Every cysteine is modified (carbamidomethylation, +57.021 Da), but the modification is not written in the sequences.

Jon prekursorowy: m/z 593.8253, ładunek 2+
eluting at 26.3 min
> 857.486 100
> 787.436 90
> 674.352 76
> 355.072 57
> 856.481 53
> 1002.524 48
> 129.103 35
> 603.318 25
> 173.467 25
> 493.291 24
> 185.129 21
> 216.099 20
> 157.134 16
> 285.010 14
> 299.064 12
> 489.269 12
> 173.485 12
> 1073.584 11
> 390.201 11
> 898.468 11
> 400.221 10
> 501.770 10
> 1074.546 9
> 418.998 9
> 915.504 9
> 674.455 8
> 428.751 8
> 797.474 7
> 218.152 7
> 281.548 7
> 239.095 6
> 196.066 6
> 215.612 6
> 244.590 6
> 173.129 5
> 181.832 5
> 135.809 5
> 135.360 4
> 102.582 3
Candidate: LASQLANVGDAK
Conf.: 99%
Modifications: none
Calculated monoisotopic mass: 1185.6354 Da
Precursor mass error: +0.6 ppm
Matched intensity: 51%
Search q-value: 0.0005
Source protein: O-acetylhomoserine aminocarboxypropyltransferase (met17, B6K2Z3)
Protein positions: 365-376
Order not shown by the fragments: G9-D10, A11-K12
Labelled peaks:
> 857.486 100 <?>
> 787.436 90 <y8>
> 674.352 76 <y7>
> 355.072 57 <?>
> 856.481 53 <?>
> 1002.524 48 <y10>
> 129.103 35 <y1-H2O>
> 603.318 25 <y6>
> 173.467 25 <?>
> 493.291 24 <?>
> 185.129 21 <b2>
> 216.099 20 <internal SQ>
> 157.134 16 <a2>
> 285.010 14 <?>
> 299.064 12 <?>
> 489.269 12 <y5>
> 173.485 12 <?>
> 1073.584 11 <y11>
> 390.201 11 <y4>
> 898.468 11 <y9-NH3>
> 400.221 10 <b4>
> 501.770 10 <y10^2>
> 1074.546 9 <?>
> 418.998 9 <?>
> 915.504 9 <y9>
> 674.455 8 <?>
> 428.751 8 <?>
> 797.474 7 <?>
> 218.152 7 <y2>
> 281.548 7 <?>
> 239.095 6 <?>
> 196.066 6 <?>
> 215.612 6 <?>
> 244.590 6 <?>
> 173.129 5 <?>
> 181.832 5 <?>
> 135.809 5 <?>
> 135.360 4 <?>
> 102.582 3 <?>

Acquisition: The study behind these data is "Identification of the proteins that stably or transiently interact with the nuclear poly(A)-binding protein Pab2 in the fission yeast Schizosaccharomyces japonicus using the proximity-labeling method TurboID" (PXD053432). The sample derives from Schizosaccharomyces japonicus. The study asks which proteins stably or transiently associate with the nuclear poly(A)-binding protein Pab2 in fission yeast Schizosaccharomyces japonicus, as part of work on Pab2's role in centromeric heterochromatin. Biotinylated proteins from a strain expressing Pab2-TurboID were compared with those from the untagged parental strain. The sample: material: vegetative cells; genotype: parental strain (untagged); treatment: no bait (parental control); extract: streptavidin enrichment of biotinylated proteins. For digestion, trypsin was used. These are HCD spectra acquired on Orbitrap Fusion.